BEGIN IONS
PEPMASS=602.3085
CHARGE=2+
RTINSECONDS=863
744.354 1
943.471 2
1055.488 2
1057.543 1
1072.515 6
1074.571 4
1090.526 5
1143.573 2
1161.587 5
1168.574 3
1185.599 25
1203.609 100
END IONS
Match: ERRERSEEL
Posterior probability: 0.90
Other contenders: nothing close
Error: +1.7 ppm
Explained intensity: 75%
Cleavages seen: 3 of 8
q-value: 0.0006
Protein's organism: Homo sapiens
Order taken from the database: R2-E7
Ions assigned:
y6-H2O: 744.354
b7: 943.471
b8-NH3: 1055.488
y8-NH3: 1057.543
b8: 1072.515
y8: 1074.571
precursor: 1203.609

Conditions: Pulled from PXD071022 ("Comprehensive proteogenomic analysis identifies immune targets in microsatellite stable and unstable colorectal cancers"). The specimen is from Homo sapiens. These peptides were analyzed without prior protease digestion. These spectra were measured on Orbitrap Ascend.